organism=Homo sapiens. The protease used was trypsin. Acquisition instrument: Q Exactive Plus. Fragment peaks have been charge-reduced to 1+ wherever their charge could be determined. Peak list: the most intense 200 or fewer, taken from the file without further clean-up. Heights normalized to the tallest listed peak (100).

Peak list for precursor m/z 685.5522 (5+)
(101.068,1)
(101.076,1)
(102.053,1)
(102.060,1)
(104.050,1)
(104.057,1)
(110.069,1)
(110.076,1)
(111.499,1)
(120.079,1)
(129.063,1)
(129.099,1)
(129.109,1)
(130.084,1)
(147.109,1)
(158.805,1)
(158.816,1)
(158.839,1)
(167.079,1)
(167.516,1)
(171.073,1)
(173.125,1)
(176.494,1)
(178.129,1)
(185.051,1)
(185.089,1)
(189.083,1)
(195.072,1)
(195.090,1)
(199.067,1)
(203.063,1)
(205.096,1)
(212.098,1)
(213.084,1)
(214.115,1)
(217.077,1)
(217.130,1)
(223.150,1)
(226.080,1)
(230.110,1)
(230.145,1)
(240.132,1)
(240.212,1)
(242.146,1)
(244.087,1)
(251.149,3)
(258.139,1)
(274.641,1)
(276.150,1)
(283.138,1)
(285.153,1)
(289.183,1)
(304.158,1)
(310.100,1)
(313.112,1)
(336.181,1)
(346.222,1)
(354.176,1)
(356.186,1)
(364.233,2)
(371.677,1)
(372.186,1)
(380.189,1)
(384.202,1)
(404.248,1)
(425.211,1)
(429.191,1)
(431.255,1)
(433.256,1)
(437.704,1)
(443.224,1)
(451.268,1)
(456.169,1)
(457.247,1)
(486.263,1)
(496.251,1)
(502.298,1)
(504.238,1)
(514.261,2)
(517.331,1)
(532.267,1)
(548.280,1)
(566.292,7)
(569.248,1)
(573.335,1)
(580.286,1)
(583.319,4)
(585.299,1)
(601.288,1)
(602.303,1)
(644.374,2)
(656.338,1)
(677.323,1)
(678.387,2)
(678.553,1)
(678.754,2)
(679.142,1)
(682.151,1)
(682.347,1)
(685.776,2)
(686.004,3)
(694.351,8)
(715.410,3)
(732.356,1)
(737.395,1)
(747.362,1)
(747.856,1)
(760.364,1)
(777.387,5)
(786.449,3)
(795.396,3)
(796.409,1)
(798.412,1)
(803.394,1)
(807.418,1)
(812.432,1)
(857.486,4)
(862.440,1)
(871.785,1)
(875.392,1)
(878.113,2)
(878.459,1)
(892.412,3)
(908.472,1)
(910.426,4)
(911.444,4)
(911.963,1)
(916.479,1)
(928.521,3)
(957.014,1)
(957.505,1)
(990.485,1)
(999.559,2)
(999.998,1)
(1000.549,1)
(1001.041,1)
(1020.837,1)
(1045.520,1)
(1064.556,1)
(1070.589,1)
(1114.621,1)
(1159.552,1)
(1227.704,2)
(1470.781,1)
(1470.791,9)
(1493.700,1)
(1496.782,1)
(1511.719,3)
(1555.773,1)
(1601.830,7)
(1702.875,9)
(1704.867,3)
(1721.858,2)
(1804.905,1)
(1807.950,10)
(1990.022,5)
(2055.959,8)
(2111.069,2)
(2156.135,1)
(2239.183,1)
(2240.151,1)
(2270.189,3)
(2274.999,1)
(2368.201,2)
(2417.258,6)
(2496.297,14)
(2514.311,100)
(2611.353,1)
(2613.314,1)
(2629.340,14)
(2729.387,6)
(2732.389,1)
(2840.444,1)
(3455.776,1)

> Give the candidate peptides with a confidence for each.
HLLSDQTDPFNRSPLTMDQIRPNTELKEK (99%)

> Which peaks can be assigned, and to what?
404.248  y3
517.331  y4
1114.621  y9
1227.704  y10
678.387  y11++
1470.791  y12
1601.830  y13
1702.875  y14
957.014  y16++
2156.135  y18
2270.189  y19
2417.258  y20
2514.311  y21
2629.340  y22
1020.837  y26+++
251.149  b2
364.233  b3
451.268  b4
566.292  b5
694.351  b6
795.396  b7
910.426  b8
504.238  b9++
1511.719  b13
1721.858  b15
911.963  b16++
130.084  y1-NH3
2496.297  y21-H2O
2840.444  y24-H2O
346.222  b3-H2O
433.256  b4-H2O
217.130  b4-H2O++
548.280  b5-H2O
677.323  b6-NH3
777.387  b7-H2O
892.412  b8-H2O
1493.700  b13-H2O
747.362  b13-H2O++
1804.905  b16-H2O
682.151  p-NH3^5
602.303  int PFNRS
104.050  immonium M
120.079  immonium F
682.347  p-NH3^5 isotope

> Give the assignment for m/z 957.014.
The peak at m/z 957.014 belongs to y16++, i.e. the last 16 residues (PLTMDQIRPNTELKEK), charge 2+.

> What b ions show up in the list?
b2, b3, b4, b5, b6, b7, b8, b9, b13, b15 and b16.